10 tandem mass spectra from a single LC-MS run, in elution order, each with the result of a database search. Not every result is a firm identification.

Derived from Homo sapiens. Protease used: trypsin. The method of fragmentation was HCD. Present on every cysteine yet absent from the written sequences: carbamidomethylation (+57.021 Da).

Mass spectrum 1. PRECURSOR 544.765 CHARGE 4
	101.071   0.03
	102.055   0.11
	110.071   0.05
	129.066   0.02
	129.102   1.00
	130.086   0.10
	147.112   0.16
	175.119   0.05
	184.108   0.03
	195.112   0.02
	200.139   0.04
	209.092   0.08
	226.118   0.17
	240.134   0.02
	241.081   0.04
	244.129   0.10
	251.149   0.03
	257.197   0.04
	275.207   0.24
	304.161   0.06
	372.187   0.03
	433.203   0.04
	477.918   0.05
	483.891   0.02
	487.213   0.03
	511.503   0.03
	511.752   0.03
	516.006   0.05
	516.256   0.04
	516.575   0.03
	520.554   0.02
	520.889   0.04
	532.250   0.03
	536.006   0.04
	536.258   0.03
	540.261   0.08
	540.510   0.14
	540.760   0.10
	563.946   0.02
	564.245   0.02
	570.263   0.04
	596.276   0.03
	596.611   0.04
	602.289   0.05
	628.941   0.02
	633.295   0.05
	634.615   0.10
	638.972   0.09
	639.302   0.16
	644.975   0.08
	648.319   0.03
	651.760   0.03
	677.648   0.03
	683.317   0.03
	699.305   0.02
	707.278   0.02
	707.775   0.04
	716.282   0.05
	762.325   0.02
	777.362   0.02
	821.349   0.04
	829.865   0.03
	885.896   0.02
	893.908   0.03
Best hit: DKQDEEQRLKEEEEDKK (0.99)
Calculated mass: 2175.0291 Da
Order not shown by the fragments: Q7-E11
Peak annotations:
147.112,y1
275.207,y2
648.319,y5
777.362,y6
477.918,y11^3
563.946,y13^3
602.289,y14^3
644.975,y15^3
516.006,y16^4
244.129,b2
372.187,b3
487.213,b4
893.908,b14^2
596.276,b14^3
634.615,b15^3
129.102,y1-18
130.086,y1-17
257.197,y2-18
226.118,b2-18
540.261,prec-18^4
540.510,prec-17^4
101.071,Q immonium
102.055,E immonium
516.256,y16^4 13C
540.760,prec-17^4 13C
596.611,b14^3 13C

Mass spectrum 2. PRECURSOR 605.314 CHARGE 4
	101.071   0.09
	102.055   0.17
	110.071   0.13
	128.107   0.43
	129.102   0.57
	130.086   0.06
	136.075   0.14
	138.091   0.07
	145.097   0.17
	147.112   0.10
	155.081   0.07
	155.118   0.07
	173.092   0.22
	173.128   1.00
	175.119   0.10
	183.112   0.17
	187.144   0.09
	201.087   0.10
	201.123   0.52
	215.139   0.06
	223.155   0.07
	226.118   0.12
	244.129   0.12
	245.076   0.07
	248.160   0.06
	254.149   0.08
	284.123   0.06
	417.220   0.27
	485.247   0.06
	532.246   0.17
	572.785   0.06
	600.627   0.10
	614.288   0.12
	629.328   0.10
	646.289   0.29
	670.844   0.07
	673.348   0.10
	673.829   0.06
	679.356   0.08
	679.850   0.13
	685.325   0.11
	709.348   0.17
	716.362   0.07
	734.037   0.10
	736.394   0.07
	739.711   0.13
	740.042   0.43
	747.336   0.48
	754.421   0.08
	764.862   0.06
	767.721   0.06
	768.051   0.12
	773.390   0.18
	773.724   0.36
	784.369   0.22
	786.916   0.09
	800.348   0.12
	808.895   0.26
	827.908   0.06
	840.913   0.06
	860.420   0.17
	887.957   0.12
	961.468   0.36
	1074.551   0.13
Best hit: VTAEDKGTGNKNKITITNDQNR via the M+1 peak (0.60); or VTAEDKGTGN(deam)KNKITITNDQNR (0.15); or VTAEDKGTGNKN(deam)KITITNDQNR (0.10)
Peak annotations (top candidate):
175.119,y1
417.220,y3
532.246,y4
646.289,y5
747.336,y6
860.420,y7
961.468,y8
1074.551,y9
739.711,y20^3
773.390,y21^3
201.123,b2
183.112,b2-18
254.149,b3-18
173.128,a2
145.097,internal TA-28
155.081,internal TA-18
173.092,internal TA
187.144,internal IT-28
201.087,internal AE
215.139,internal IT
244.129,internal DK
245.076,internal ED
101.071,Q immonium
102.055,E immonium
740.042,y20^3 13C
773.724,y21^3 13C

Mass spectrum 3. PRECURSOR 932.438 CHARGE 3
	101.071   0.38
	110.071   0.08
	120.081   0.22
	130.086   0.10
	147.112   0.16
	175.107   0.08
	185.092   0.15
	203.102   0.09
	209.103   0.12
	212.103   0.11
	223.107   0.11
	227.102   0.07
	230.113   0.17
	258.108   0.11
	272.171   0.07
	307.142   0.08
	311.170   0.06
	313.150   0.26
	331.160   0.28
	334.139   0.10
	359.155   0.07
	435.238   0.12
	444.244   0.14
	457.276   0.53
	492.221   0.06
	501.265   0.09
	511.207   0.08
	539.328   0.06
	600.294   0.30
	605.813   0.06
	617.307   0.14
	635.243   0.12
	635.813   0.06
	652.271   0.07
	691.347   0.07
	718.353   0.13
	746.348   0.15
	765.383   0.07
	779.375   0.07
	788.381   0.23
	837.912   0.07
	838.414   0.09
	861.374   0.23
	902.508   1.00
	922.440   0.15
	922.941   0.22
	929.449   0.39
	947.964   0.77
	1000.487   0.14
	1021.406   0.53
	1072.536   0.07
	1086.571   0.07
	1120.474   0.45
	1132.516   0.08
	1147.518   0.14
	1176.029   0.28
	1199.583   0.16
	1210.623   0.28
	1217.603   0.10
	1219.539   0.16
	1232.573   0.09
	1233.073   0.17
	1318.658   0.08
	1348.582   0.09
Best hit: TTQLGPGRFQMTQEVVCDECPNVK via the M+1 peak (0.90)
Calculated mass: 2793.2884 Da
Order not shown by the fragments: P6-Q10, P21-V23
Peak annotations:
147.112,y1
457.276,y4
617.307,y5
746.348,y6
861.374,y7
1021.406,y8
511.207,y8^2
1120.474,y9
1219.539,y10
1348.582,y11
1147.518,y19^2
1176.029,y20^2
1232.573,y21^2
203.102,b2
331.160,b3
444.244,b4
501.265,b5
1086.571,b10
1217.603,b11
1318.658,b12
788.381,b14^2
837.912,b15^2
130.086,y1-17
185.092,b2-18
313.150,b3-18
779.375,b14-18^2
175.107,a2
212.103,internal PN
230.113,internal TQ
258.108,internal QE
311.170,internal PNV
359.155,internal TQE
101.071,Q immonium
120.081,F immonium
838.414,b15^2 13C
1233.073,y21^2 13C

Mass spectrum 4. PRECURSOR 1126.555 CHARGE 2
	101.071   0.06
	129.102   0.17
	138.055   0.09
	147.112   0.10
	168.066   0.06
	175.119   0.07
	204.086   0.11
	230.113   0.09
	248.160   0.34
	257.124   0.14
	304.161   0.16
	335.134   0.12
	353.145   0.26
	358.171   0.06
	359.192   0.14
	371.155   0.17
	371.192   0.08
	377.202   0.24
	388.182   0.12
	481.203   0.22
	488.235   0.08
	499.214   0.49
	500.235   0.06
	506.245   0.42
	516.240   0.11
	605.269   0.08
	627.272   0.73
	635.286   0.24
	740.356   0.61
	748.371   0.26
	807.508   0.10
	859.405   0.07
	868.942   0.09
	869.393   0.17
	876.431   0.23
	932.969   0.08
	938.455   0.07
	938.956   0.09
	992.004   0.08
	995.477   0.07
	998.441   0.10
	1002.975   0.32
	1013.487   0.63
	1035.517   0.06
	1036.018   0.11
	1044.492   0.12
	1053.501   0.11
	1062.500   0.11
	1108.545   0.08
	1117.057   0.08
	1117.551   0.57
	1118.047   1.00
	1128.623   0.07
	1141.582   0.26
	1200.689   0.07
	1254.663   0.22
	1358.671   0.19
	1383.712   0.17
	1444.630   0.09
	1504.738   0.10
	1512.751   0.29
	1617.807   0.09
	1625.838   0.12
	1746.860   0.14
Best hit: (pyro)-QASTQQIEELKHQLEEETK (0.99)
Calculated mass: 2251.0968 Da
Order not shown by the fragments: Q1-A2
Peak annotations:
147.112,y1
248.160,y2
377.202,y3
506.245,y4
635.286,y5
748.371,y6
876.431,y7
1013.487,y8
1141.582,y9
1254.663,y10
1383.712,y11
1512.751,y12
1625.838,y13
992.004,y16^2
1035.517,y17^2
371.155,b4
499.214,b5
627.272,b6
740.356,b7
869.393,b8
998.441,b9
1504.738,b13
1617.807,b14
1746.860,b15
938.455,b16^2
1002.975,b17^2
1053.501,b18^2
129.102,y1-18
359.192,y3-18
488.235,y4-18
859.405,y7-17
995.477,y8-18
868.942,y14-17^2
932.969,y15-17^2
353.145,b4-18
481.203,b5-18
1358.671,b12-18
1044.492,b18-18^2
1117.551,prec-18^2
1118.047,prec-17^2
230.113,internal TQ
257.124,internal QQ
358.171,internal TQQ
371.192,internal QIE
388.182,internal ASTQ
500.235,internal QIEE
101.071,Q immonium
938.956,b16^2 13C
1036.018,y17^2 13C

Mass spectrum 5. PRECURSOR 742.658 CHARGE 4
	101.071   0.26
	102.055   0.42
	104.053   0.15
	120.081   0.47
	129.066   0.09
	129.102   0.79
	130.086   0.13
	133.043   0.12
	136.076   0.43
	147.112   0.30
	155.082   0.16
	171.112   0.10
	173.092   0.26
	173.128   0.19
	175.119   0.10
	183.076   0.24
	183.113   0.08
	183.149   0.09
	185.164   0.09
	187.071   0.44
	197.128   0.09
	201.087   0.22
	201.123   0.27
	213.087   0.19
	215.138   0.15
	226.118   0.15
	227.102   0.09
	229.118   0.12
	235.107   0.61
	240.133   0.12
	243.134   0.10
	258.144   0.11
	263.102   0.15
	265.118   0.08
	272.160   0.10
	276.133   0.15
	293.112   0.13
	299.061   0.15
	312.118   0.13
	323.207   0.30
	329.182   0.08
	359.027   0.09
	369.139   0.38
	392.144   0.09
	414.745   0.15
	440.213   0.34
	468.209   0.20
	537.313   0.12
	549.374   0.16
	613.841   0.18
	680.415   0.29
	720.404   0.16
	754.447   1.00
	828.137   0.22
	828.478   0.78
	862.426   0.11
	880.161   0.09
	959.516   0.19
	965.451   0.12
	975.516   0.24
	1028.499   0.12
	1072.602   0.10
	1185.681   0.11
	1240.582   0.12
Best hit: EAEGVYEAKEQLLPPKILMPEQITIK (0.90)
Calculated mass: 2966.6038 Da
Order not shown by the fragments: E1-A2, G4-V5, Y6-L13, P14-K16, P20-I25
Peak annotations:
147.112,y1
828.478,y7
414.745,y7^2
959.516,y8
1072.602,y9
1185.681,y10
754.447,y13^2
828.137,y21^3
880.161,y23^3
201.087,b2
129.102,y1-18
130.086,y1-17
183.076,b2-18
312.118,b3-18
369.139,b4-18
468.209,b5-18
102.055,a1
173.092,a2
323.207,internal PPK
329.182,internal EAK
549.374,internal PPKIL
680.415,internal PPKILM
101.071,Q immonium
104.053,M immonium
136.076,Y immonium

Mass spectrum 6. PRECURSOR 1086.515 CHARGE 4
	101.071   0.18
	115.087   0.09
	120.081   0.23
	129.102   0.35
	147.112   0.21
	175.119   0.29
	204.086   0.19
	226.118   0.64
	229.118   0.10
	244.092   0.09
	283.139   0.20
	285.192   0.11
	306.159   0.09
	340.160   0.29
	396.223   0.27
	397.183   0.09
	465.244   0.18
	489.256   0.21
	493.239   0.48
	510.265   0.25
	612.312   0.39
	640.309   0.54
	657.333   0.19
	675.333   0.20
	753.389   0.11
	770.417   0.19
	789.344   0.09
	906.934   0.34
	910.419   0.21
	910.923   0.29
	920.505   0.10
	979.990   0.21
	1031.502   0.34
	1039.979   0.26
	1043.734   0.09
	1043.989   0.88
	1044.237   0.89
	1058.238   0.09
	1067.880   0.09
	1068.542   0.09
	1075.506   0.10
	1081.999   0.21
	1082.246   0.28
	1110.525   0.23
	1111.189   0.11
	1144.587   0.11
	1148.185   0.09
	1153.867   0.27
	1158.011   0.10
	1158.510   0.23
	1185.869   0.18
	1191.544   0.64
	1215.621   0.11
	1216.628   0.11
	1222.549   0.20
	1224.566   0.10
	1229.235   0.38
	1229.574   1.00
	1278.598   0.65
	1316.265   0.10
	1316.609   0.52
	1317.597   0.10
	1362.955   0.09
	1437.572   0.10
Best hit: LGPQNFIDETSDIENLLKEEEDYKEENNDSKETSGALK via the M+1 peak (0.90)
Calculated mass: 4341.0296 Da
Order not shown by the fragments: L1-G2, P3-Q4, D8-D12, I13-L16, L17-K18, E19-D22, Y23-D29, S30-L37
Peak annotations:
147.112,y1
920.505,y9
906.934,y16^2
1158.011,y20^2
1278.598,y22^2
1191.544,y31^3
1229.235,y32^3
1316.265,y34^3
1043.734,y36^4
396.223,b4
510.265,b5
657.333,b6
770.417,b7
1317.597,b12
129.102,y1-18
493.239,b5-17
640.309,b6-17
753.389,b7-17
1081.999,prec-17^4
283.139,internal GPQ
340.160,internal PQN
397.183,internal GPQN
101.071,Q immonium
120.081,F immonium
1043.989,y36^4 13C
1044.237,y36^4 13C2
1082.246,prec-17^4 13C
1158.510,y20^2 13C
1229.574,y32^3 13C
1316.609,y34^3 13C

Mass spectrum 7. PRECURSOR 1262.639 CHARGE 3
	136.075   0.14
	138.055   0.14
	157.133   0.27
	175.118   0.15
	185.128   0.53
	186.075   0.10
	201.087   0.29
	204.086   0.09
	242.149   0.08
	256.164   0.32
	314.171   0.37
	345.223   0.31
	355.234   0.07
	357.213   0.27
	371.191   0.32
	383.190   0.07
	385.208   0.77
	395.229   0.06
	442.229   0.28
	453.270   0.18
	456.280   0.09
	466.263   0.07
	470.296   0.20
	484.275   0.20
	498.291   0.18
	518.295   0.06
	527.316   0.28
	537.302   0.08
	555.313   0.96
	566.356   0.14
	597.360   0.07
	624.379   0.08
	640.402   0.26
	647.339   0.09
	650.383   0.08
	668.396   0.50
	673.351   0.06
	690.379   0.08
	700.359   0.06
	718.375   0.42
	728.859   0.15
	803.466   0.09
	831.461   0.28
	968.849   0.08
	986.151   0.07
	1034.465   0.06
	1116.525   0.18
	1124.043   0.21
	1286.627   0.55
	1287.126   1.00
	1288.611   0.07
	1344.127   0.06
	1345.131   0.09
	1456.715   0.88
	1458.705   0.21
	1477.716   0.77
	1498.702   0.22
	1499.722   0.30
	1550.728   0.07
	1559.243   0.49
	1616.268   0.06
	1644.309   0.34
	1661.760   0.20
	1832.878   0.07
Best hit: AIAELGIYPAVDPLDSTSRIMDPNIVGSEHYDVAR via the M+1 peak (0.90)
Calculated mass: 3783.8778 Da
Order not shown by the fragments: A1-I2, P9-V11, P13-D15, S16-D22, P23-D32, V33-A34
Peak annotations:
175.118,y1
345.223,y3
1456.715,y13
728.859,y13^2
1124.043,y20^2
1286.627,y23^2
1344.127,y24^2
1477.716,y27^2
1559.243,y28^2
1644.309,y30^2
185.128,b2
256.164,b3
385.208,b4
498.291,b5
555.313,b6
668.396,b7
831.461,b8
1550.728,y28-17^2
537.302,b6-18
650.383,b7-18
157.133,a2
357.213,a4
470.296,a5
527.316,a6
640.402,a7
803.466,a8
201.087,internal AE
314.171,internal IAE
371.191,internal AELG
383.190,internal PAVD
136.075,Y immonium
1287.126,y23^2 13C

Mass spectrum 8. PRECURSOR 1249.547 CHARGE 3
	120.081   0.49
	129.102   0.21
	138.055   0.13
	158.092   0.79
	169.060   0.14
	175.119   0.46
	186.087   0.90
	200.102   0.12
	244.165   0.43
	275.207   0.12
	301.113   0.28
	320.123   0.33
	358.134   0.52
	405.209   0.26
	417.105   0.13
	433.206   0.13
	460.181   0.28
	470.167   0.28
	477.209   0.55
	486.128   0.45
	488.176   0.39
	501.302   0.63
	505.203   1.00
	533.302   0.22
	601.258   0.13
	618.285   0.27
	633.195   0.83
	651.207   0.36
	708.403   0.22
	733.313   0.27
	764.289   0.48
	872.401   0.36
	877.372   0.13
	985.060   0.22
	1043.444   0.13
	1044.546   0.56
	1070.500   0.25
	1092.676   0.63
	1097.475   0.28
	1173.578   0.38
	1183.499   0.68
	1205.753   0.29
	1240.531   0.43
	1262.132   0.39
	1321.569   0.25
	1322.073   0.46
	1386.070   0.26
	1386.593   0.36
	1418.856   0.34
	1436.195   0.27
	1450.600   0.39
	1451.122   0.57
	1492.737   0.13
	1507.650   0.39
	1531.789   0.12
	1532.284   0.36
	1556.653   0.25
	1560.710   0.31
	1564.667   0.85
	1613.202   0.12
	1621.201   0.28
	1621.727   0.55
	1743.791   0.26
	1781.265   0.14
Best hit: NADGFIDLEEYIGDMYSHDGNTDEPEWVKTER via the M+1 peak (0.90)
Calculated mass: 3744.6162 Da
Order not shown by the fragments: N1-A2, Y11-I12, G13-D14, M15-D19, G20-D23, P25-V28, T30-E31
Peak annotations:
175.119,y1
405.209,y3
533.302,y4
1044.546,y8
1173.578,y9
1560.710,y13
1097.475,y18^2
1183.499,y20^2
1321.569,y22^2
1450.600,y24^2
1564.667,y26^2
1621.201,y27^2
186.087,b2
301.113,b3
358.134,b4
505.203,b5
618.285,b6
733.313,b7
169.060,b2-17
488.176,b5-17
601.258,b6-17
158.092,a2
477.209,a5
320.123,internal DGF
433.206,internal DGFI
120.081,F immonium
1322.073,y22^2 13C

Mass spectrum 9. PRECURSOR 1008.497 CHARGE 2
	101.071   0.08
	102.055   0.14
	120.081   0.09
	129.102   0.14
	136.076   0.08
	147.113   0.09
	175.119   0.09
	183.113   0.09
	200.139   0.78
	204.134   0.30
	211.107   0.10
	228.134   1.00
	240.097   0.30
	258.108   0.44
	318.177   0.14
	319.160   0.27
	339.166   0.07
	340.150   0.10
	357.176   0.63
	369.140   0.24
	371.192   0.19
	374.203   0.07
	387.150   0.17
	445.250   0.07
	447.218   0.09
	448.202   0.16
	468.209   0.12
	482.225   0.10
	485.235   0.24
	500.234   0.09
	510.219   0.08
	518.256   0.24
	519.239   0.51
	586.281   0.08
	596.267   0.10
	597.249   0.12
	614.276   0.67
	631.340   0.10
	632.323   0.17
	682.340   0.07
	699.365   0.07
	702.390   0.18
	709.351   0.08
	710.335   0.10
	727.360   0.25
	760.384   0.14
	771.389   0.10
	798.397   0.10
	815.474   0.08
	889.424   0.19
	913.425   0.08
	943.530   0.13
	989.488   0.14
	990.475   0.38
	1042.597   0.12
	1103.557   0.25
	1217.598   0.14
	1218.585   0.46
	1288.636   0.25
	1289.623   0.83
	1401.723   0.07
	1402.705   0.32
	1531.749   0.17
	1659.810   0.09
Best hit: NLEQEIADLTEQIAEN(deam)GK (0.85); or anything else (0.15)
Calculated mass: 2014.9695 Da
Order not shown by the fragments: N1-L2
Peak annotations:
147.113,y1
204.134,y2
319.160,y3
448.202,y4
519.239,y5
632.323,y6
760.384,y7
889.424,y8
990.475,y9
1103.557,y10
1218.585,y11
1289.623,y12
1402.705,y13
1531.749,y14
1659.810,y15
228.134,b2
357.176,b3
485.235,b4
614.276,b5
727.360,b6
798.397,b7
913.425,b8
129.102,y1-18
211.107,b2-17
339.166,b3-18
340.150,b3-17
468.209,b4-17
596.267,b5-18
597.249,b5-17
709.351,b6-18
710.335,b6-17
200.139,a2
586.281,a5
699.365,a6
240.097,internal EQ-18
258.108,internal EQ
369.140,internal EQE-18
371.192,internal LEQ
387.150,internal EQE
500.234,internal LEQE
101.071,Q immonium
102.055,E immonium

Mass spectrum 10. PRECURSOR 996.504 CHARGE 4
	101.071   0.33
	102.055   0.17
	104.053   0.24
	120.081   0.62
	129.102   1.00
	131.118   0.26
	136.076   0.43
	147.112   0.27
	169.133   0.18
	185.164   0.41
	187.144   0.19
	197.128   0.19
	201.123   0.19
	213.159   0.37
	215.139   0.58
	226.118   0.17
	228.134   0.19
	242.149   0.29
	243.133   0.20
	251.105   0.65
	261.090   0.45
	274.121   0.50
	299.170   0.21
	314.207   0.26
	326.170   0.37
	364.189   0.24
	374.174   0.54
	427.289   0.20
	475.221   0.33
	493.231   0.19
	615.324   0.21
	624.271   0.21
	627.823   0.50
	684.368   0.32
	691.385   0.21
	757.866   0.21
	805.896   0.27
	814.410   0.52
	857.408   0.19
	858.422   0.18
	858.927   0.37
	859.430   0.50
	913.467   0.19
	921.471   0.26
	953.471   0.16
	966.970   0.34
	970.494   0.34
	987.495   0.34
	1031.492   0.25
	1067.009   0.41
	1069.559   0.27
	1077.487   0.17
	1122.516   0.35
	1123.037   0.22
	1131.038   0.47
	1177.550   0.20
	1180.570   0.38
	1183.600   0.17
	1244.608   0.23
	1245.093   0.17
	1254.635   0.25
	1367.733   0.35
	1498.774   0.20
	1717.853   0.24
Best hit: LVTLVQEKNDLQLQ(deam)VQAESENLLDAEERCDQLIK (0.55); or LVTLVQEKNDLQLQVQAESENLLDAEERCDQLIK via the M+1 peak (0.15); or LVTLVQEKN(deam)DLQLQVQAESENLLDAEERCDQLIK (0.05); or anything else (0.25)
Peak annotations (top candidate):
147.112,y1
187.144,y3^2
858.927,y14^2
966.970,y16^2
1031.492,y17^2
1067.009,y18^2
1131.038,y19^2
1180.570,y20^2
1245.093,y21^2
213.159,b2
314.207,b3
427.289,b4
691.385,b12^2
1069.559,b19^2
129.102,y1-18
1122.516,y19-17^2
185.164,a2
299.170,internal VQA
101.071,Q immonium
102.055,E immonium
859.430,y14^2 13C